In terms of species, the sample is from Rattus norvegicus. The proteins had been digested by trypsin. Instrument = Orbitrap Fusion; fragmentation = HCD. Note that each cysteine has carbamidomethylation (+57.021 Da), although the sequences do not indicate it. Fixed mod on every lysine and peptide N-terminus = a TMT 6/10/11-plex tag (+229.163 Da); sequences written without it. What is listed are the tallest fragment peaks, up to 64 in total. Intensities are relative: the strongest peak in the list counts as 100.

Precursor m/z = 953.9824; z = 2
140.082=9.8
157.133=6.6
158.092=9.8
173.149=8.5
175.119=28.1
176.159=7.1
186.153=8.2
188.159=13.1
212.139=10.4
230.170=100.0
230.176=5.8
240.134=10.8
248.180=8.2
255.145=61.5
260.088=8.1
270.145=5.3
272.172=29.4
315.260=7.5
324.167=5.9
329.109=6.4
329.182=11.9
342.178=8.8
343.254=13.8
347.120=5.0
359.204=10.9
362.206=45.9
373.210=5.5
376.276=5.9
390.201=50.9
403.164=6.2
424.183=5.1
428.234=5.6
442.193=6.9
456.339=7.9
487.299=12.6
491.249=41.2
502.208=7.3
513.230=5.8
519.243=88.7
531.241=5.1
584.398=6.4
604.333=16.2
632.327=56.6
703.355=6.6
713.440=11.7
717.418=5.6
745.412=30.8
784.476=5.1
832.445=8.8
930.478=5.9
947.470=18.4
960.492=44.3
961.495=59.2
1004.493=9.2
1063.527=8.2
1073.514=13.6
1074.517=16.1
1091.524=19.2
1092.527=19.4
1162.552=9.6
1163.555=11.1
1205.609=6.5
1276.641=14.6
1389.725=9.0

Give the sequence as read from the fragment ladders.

From precursor m/z 953.9824 and charge 2+, the neutral mass comes to 1905.950 Da.

In the y series, reading runs from the C-terminus and begins at water plus a proton (19.018):
y1 175.119: +156.101 = R
y2 272.172: +97.053 = P
y3 359.204: +87.032 = S
y(n) 703.355: +344.151 = an unresolved gap
y(n) 960.492: +257.137 = a gap, perhaps R + T
y(n) 1162.552: +202.060 = a gap, perhaps A + M, or D + S
Last y ion to MH+: 744.41 = an unresolved gap

From a start of one proton (1.007), the b ions read from the N-terminal end:
b1 390.201: +389.194 = C(+57.02) with the terminal +229.16
b2 519.243: +129.042 = E
b3 632.327: +113.084 = L/I
b4 745.412: +113.085 = L/I
b5 832.445: +87.033 = S
b6 947.470: +115.025 = D
b7 1004.493: +57.023 = G
b8 1091.524: +87.031 = S

Given the precursor mass, the b ion at 1091.524 and the y ion at 703.355 break bonds that are 113.09 apart: L/I

Sequence with mass gaps: CELLSDGSL[344.151]SPR. Leu and Ile weigh the same, so both are written L.

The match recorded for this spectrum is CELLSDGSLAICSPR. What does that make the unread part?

AIC(+57.02) weighs 344.152, for the gap of 344.151.
Calculated mass 1905.949 Da; observed 1905.950 Da.

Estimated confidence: 0.98
Annotated peaks: y1 (175.119) | y2 (272.172) | y3 (359.204) | y6 (703.355) | y9 (960.492) | y11 (1162.552) | b1 (390.201) | b2 (519.243) | b3 (632.327) | b4 (745.412) | b5 (832.445) | b6 (947.470) | b7 (1004.493) | b8 (1091.524) | y1-NH3 (158.092) | y2-NH3 (255.145) | y3-NH3 (342.178) | y4-NH3 (502.208) | b8-H2O (1073.514) | a1 (362.206) | a2 (491.249) | a3 (604.333) | a4 (717.418) | a8 (1063.527) | internal SDG (260.088) | internal GSLA (329.182) | internal SDGS (347.120) | whole tag (230.170) | b8-H2O isotope (1074.517) | b8 isotope (1092.527) | y11 isotope (1163.555)